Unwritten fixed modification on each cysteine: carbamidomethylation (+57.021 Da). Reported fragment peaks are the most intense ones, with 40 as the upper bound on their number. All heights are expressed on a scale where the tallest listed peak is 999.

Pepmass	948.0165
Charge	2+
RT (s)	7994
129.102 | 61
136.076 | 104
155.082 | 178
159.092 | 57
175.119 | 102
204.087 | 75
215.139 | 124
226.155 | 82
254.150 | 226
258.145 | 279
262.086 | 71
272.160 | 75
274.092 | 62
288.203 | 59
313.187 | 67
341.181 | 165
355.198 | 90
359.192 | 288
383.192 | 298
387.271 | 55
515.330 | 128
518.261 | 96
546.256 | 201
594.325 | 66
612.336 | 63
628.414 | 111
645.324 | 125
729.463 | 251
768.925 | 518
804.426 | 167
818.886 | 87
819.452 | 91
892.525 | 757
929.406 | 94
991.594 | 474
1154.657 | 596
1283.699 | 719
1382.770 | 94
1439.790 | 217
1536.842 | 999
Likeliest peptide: SGLTPGVEYVYTIQVLR [very strong, 99%]
Modified residues: none; Error: -0.8 ppm; Share of listed intensity explained: 89%; Backbone bonds with an ion: 14 of 16; Source protein: Fibronectin (FN1, P02751); Location: 1141-1157; Protein's organism: Homo sapiens; Measured neutral mass: 1894.018 Da; Order not fixed by the main ion series: S1-L3
Peak labels: 1536.842 = y13, 892.525 = y7, 1283.699 = y10, 1154.657 = y9, 768.925 = y13++, 991.594 = y8, 383.192 = int(PGVE), 359.192 = b4, 258.145 = b3, 729.463 = y6, 254.150 = int(PGV), 1439.790 = y12, 546.256 = int(PGVEY), 155.082 = int(PG), 341.181 = b4-H2O, 515.330 = y4, 645.324 = int(PGVEYV), 215.139 = int(LT), 628.414 = y5, 136.076 = imm Y, 175.119 = y1, 1382.770 = y11, 819.452 = y14++, 355.198 = int(TPGV), 272.160 = int(GLT), 594.325 = b7-H2O, 612.336 = b7, 288.203 = y2, 387.271 = y3

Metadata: Organism(s): Homo sapiens. The sample: material: intervertebral disc; extract: 4M guanidine hydrochloride extract, tryptic peptides; fraction: high pH reversed-phase fraction 2. Peptides were generated by digestion with trypsin. Instrument: Orbitrap Fusion Lumos; fragmentation: HCD.